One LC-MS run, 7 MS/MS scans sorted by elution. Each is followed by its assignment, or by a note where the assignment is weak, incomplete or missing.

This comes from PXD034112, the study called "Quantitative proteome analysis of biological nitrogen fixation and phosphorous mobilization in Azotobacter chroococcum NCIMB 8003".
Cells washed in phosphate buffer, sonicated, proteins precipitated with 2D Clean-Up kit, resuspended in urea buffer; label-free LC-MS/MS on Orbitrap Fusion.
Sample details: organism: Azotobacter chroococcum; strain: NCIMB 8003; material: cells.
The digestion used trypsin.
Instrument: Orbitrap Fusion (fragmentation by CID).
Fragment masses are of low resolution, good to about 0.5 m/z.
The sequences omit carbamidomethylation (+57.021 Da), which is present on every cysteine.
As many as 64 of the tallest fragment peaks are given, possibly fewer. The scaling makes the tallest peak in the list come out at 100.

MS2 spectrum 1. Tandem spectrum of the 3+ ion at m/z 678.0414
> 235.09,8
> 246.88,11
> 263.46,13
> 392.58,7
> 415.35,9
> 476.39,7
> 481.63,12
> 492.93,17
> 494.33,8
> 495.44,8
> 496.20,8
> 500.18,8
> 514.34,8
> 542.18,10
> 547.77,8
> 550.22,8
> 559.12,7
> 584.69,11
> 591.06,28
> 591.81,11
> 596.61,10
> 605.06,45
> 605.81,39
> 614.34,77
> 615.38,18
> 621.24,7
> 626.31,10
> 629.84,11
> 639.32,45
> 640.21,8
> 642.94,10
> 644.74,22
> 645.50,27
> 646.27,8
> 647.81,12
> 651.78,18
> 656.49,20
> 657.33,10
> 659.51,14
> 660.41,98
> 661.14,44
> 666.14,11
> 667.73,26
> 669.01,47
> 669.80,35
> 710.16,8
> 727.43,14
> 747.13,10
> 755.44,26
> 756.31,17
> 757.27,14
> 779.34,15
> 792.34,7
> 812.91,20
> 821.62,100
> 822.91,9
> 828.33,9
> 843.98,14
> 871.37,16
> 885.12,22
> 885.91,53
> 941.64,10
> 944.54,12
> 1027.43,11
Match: VYKGAVHPHTAQQPQELK with an M+1 precursor (0.90)
Observed mass: 2031.102 Da (M+1 peak)
Explained peaks:
- a2, 235.09
- y5, 614.34
- y5 M+1, 615.38
- y11²⁺, 639.32
- b12²⁺, 645.50
- a7, 727.43
- b7, 755.44
- y14²⁺, 792.34
- y16²⁺, 885.12
- y8, 941.64

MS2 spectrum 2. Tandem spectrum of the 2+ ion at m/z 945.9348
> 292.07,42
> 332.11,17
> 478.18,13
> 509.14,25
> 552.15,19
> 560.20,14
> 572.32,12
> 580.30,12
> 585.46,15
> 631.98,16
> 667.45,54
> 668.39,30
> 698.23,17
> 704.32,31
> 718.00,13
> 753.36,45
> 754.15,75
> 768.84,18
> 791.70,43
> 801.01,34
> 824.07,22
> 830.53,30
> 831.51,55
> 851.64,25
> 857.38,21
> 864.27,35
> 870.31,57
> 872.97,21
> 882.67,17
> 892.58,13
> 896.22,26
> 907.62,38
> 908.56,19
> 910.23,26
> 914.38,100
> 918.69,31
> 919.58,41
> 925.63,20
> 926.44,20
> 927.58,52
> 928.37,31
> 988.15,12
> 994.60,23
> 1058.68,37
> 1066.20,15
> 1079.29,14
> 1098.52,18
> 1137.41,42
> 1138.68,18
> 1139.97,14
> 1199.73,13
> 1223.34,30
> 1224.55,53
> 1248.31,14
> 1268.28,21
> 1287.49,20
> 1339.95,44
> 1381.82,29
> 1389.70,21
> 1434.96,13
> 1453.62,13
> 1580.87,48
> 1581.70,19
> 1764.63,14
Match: GHNEADEPSGTQPLM[Oxidation]YK with an M+1 precursor (0.65)
Observed mass: 1889.855 Da (M+1 peak)
Explained peaks:
- b3-NH3 or y2-H2O, 292.07
- b5, 509.14
- y5, 667.45
- y5 M+1, 668.39
- b7, 753.36
- y14²⁺, 791.70
- b10, 994.60
- y10, 1137.41
- b12, 1223.34
- y12, 1381.82
- b15, 1580.87

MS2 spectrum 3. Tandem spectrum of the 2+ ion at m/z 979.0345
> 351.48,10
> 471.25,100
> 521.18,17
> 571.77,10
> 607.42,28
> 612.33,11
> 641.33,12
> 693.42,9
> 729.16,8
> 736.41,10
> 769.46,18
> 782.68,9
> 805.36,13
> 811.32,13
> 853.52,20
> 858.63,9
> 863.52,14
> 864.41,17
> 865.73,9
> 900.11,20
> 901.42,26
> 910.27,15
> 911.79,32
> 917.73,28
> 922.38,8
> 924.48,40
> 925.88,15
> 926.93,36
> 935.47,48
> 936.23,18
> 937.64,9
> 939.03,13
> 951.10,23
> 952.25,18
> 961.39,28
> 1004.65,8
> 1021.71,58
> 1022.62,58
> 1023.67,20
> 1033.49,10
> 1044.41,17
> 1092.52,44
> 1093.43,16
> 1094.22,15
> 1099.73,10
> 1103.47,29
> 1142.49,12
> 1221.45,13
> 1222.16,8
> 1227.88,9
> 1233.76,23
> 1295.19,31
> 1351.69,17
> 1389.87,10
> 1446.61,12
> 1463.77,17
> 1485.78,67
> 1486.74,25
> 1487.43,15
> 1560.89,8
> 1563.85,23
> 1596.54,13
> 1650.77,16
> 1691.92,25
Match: HQKVLEEAPAPGIDPQAR with an M+1 precursor (0.90)
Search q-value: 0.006 | Observed mass: 1956.054 Da (M+1 peak)
Explained peaks:
- y4, 471.25
- y8, 853.52
- b7, 864.41
- y17²⁺, 910.27
- y9, 924.48
- b8, 935.47
- y10, 1021.71
- y11, 1092.52
- y11 M+1, 1093.43
- b10, 1103.47
- y14, 1463.77
- b14, 1485.78
- b14 M+1, 1486.74

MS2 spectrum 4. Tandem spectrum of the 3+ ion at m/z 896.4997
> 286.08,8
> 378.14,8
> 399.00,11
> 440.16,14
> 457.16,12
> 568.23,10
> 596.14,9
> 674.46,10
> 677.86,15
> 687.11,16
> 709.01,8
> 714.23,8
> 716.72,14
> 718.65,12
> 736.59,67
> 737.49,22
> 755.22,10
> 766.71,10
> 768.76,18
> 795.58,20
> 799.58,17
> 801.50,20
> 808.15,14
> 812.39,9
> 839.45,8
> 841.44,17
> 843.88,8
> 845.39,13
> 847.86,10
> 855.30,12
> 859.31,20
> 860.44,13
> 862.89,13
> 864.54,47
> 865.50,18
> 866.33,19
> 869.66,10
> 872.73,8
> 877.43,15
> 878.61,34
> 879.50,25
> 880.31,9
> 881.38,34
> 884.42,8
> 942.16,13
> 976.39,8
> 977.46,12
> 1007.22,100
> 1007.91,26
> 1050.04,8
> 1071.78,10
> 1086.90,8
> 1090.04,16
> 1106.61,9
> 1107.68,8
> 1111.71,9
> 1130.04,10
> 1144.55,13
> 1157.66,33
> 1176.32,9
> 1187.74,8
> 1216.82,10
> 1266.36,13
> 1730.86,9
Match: VWIFKGEVIGGQHEELKPQAPAPR with an M+1 precursor (0.99)
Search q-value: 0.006 | Observed mass: 2686.477 Da (M+1 peak)
Explained peaks:
- b2, 286.08
- y4, 440.16
- b5, 674.46
- y12²⁺, 687.11
- y7, 736.59
- y7 M+1, 737.49
- y22³⁺, 801.50
- y15²⁺, 808.15
- y8, 864.54
- y8 M+1, 865.50
- b17²⁺, 976.39
- y9, 977.46
- y19²⁺, 1007.22
- y10, 1106.61
- y10 M+1, 1107.68
- b10-H2O, 1111.71
- y21²⁺, 1144.55

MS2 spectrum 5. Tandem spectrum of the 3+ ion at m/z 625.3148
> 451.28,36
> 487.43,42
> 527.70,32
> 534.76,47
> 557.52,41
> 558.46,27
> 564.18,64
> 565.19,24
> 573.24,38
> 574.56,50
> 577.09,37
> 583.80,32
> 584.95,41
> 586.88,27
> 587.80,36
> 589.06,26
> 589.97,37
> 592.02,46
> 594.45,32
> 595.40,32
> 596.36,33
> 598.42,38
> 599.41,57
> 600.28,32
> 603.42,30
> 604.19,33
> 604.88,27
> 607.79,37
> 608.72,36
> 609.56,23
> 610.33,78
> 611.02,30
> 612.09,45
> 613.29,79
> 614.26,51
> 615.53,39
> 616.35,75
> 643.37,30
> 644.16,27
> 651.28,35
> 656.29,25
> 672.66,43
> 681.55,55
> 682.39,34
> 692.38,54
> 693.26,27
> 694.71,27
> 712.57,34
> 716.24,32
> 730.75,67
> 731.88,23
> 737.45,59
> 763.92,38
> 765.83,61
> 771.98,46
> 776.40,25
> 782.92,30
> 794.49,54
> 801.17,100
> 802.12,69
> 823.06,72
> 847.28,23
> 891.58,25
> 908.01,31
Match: DNGGGN[Deamidated]GAKEPALQLFER (0.85)
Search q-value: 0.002 | Observed mass: 1872.923 Da
Explained peaks:
- y3 or b10²⁺, 451.28
- y4, 564.18
- y4 M+1, 565.19
- b7, 573.24
- y17³⁺, 586.88
- b13²⁺, 592.02
- y11²⁺, 651.28
- b14²⁺, 656.29
- y5, 692.38
- y5 M+1, 693.26
- b15²⁺, 712.57
- y13²⁺, 737.45
- y14²⁺, 765.83
- y15²⁺, 794.49
- y16²⁺, 823.06

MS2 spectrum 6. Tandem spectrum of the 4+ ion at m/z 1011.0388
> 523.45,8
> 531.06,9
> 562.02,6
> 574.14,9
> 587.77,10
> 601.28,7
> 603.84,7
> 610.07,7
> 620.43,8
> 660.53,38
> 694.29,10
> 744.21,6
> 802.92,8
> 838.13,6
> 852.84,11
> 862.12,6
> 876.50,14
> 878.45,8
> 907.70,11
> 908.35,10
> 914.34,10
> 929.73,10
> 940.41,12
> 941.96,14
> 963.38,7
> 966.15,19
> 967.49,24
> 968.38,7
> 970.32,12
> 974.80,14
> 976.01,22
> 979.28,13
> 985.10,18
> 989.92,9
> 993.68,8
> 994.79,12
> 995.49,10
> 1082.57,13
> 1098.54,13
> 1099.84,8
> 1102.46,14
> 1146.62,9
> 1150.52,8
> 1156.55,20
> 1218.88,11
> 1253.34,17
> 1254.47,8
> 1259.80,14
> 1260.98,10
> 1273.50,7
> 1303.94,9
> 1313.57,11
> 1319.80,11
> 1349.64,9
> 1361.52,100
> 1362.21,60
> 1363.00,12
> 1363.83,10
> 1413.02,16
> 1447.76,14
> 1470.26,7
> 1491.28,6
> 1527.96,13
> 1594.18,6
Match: KHSGLAGPGAIASATPAPVHEFVLLDSDKAPQNWSIDSR with an M+1 precursor (0.60); else KHSGLAGPGAIASATPAPVHEFVLLDSDKAPQN[Deamidated]WSIDSR (0.25)
Deamidation and a 13C precursor both add about 1 Da.
Observed mass: 4040.126 Da (M+1 peak)
Explained peaks, taking the likeliest candidate:
- b5, 523.45
- b12²⁺, 531.06
- b14²⁺, 610.07
- b15²⁺, 660.53
- b10, 876.50
- b21²⁺, 976.01
- b23²⁺ or y31³⁺, 1098.54
- y9, 1102.46
- y10-NH3, 1156.55
- b14, 1218.88
- b27-H2O²⁺ or y23-H2O²⁺, 1303.94
- b15, 1319.80
- y24²⁺, 1361.52
- b30²⁺, 1470.26

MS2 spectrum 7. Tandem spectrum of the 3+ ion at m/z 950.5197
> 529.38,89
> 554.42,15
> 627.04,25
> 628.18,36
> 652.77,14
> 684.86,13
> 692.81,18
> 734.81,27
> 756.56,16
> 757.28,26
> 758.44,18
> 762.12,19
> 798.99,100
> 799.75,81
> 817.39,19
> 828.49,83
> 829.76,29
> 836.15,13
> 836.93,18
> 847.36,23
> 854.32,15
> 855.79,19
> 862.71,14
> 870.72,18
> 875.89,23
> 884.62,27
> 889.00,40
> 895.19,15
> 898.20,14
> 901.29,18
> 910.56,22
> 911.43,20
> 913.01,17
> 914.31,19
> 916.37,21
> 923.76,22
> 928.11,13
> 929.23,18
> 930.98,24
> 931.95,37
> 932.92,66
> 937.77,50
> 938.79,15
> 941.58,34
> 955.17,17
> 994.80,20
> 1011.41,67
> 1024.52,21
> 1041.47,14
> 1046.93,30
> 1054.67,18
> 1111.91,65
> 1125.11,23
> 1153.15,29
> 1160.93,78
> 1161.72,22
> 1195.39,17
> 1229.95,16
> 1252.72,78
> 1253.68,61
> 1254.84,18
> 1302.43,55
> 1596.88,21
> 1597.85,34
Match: VIAGGRPHALGGSFFEPTILAEVPADAR with an M+1 precursor (0.99)
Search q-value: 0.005 | Observed mass: 2848.537 Da (M+1 peak)
Explained peaks:
- y5, 529.38
- b6, 554.42
- y12²⁺, 627.04
- y7, 757.28
- b16²⁺, 798.99
- y8, 828.49
- y24³⁺, 836.93
- b17²⁺, 847.36
- b18-H2O²⁺, 889.00
- b18²⁺, 898.20
- y17²⁺, 910.56
- y9, 941.58
- b20²⁺, 1011.41
- b21²⁺, 1046.93
- y10, 1054.67
- b23²⁺, 1160.93
- y12, 1252.72
- y12 M+1, 1253.68
- b26²⁺, 1302.43
- b16, 1596.88